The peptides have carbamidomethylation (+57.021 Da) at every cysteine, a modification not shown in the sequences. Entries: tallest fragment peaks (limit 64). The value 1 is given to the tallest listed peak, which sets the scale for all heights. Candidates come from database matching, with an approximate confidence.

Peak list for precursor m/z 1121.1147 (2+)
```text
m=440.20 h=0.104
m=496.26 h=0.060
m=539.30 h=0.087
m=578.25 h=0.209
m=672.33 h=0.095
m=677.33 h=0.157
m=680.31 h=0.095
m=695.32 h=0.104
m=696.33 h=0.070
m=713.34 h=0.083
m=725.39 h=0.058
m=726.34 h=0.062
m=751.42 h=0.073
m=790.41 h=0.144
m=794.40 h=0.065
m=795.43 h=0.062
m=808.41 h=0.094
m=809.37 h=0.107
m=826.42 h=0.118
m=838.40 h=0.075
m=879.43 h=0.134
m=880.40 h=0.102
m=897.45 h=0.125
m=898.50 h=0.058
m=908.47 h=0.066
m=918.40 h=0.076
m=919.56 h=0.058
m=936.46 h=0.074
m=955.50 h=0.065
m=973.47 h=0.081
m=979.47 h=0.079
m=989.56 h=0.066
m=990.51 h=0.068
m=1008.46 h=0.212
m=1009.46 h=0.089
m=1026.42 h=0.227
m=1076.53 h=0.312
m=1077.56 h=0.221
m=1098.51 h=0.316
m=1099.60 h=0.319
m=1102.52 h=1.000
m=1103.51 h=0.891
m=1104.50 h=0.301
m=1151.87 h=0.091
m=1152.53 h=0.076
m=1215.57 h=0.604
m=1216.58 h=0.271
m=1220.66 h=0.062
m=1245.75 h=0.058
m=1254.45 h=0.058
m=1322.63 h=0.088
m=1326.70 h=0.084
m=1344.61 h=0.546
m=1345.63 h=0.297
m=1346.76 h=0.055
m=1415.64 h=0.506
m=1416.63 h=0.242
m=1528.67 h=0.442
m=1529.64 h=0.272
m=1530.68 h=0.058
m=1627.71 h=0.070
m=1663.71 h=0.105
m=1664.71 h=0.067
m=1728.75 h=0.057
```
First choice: EALAQTVLAEVPTQLVSYFR[Label:13C(6)], 99%
Chemical formula: C96[13C]6H163N25O31; Theoretical neutral mass: 2240.2148 Da; Explained intensity: 53%; Bonds covered: 10 of 19; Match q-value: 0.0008; Source protein: Copine-1 (CPNE1, Q99829); Taxon: Homo sapiens; Neutral mass: 2240.215 Da; Order taken from the database: E1-Q5, V11-T13, S17-R20
Fragment matches:
```text
m=440.20 h=0.104 <unknown>
m=496.26 h=0.060 <b5-NH3>
m=539.30 h=0.087 <unknown>
m=578.25 h=0.209 <y4>
m=672.33 h=0.095 <unknown>
m=677.33 h=0.157 <y5>
m=680.31 h=0.095 <unknown>
m=695.32 h=0.104 <b7-H2O>
m=696.33 h=0.070 <unknown>
m=713.34 h=0.083 <b7>
m=725.39 h=0.058 <unknown>
m=726.34 h=0.062 <unknown>
m=751.42 h=0.073 <unknown>
m=790.41 h=0.144 <y6>
m=794.40 h=0.065 <unknown>
m=795.43 h=0.062 <unknown>
m=808.41 h=0.094 <b8-H2O>
m=809.37 h=0.107 <b8-NH3>
m=826.42 h=0.118 <b8>
m=838.40 h=0.075 <unknown>
m=879.43 h=0.134 <b9-H2O>
m=880.40 h=0.102 <unknown>
m=897.45 h=0.125 <b9>
m=898.50 h=0.058 <b9+i>
m=908.47 h=0.066 <unknown>
m=918.40 h=0.076 <y7>
m=919.56 h=0.058 <unknown>
m=936.46 h=0.074 <unknown>
m=955.50 h=0.065 <y17-H2O^2>
m=973.47 h=0.081 <unknown>
m=979.47 h=0.079 <unknown>
m=989.56 h=0.066 <unknown>
m=990.51 h=0.068 <unknown>
m=1008.46 h=0.212 <b10-H2O>
m=1009.46 h=0.089 <unknown>
m=1026.42 h=0.227 <b10>
m=1076.53 h=0.312 <unknown>
m=1077.56 h=0.221 <unknown>
m=1098.51 h=0.316 <y9-H2O>
m=1099.60 h=0.319 <unknown>
m=1102.52 h=1.000 <unknown>
m=1103.51 h=0.891 <unknown>
m=1104.50 h=0.301 <unknown>
m=1151.87 h=0.091 <unknown>
m=1152.53 h=0.076 <unknown>
m=1215.57 h=0.604 <y10>
m=1216.58 h=0.271 <y10+i>
m=1220.66 h=0.062 <unknown>
m=1245.75 h=0.058 <unknown>
m=1254.45 h=0.058 <unknown>
m=1322.63 h=0.088 <unknown>
m=1326.70 h=0.084 <y11-H2O>
m=1344.61 h=0.546 <y11>
m=1345.63 h=0.297 <y11+i>
m=1346.76 h=0.055 <unknown>
m=1415.64 h=0.506 <y12>
m=1416.63 h=0.242 <y12+i>
m=1528.67 h=0.442 <y13>
m=1529.64 h=0.272 <y13+i>
m=1530.68 h=0.058 <unknown>
m=1627.71 h=0.070 <y14>
m=1663.71 h=0.105 <b16>
m=1664.71 h=0.067 <b16+i>
m=1728.75 h=0.057 <y15>
```

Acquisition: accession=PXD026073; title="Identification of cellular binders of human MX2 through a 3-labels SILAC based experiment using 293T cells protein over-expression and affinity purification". The origin of the sample is Homo sapiens. Sample details: strain: 293T; material: cell lysate; extract: streptavidin affinity purification. The protease here was trypsin. The data come from LTQ Orbitrap Velos. MS2 resolution: low (0.5 m/z tolerance).